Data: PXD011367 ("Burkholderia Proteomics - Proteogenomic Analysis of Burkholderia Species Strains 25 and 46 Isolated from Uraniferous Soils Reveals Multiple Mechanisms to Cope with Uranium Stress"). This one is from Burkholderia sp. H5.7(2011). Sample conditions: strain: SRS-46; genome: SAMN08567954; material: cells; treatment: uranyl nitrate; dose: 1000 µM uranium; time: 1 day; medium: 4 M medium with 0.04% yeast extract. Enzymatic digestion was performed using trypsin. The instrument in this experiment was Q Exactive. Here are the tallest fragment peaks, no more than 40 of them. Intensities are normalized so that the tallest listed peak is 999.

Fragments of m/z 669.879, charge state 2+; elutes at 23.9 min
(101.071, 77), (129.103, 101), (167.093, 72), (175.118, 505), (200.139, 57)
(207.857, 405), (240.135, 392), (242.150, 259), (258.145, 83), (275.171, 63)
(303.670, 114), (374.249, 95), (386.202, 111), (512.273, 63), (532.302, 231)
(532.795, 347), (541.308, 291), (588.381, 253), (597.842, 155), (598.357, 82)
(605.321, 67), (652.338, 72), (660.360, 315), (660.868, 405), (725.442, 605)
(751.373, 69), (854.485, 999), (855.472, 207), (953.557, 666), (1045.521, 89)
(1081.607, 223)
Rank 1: GSLQVEHTIAKR
Conf.: high
PTMs: none; Theoretical neutral mass: 1337.7415 Da; Bonds covered: 7 of 11; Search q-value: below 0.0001; Measured neutral mass: 1337.743 Da; Order not fixed by the main ion series: G1-L3, T8-I9, A10-K11
Fragment ions: y1 at 175.118; y3 at 374.249; y5 at 588.381; y6 at 725.442; y7 at 854.485; y8 at 953.557; y9 at 1081.607; y9++ at 541.308; b3 at 258.145; b4 at 386.202; b7 at 751.373; y9-H2O++ at 532.302; y9-NH3++ at 532.795; b3-H2O at 240.135; precursor-H2O++ at 660.868; int. AK at 200.139; int. LQ at 242.150; Imm-Q at 101.071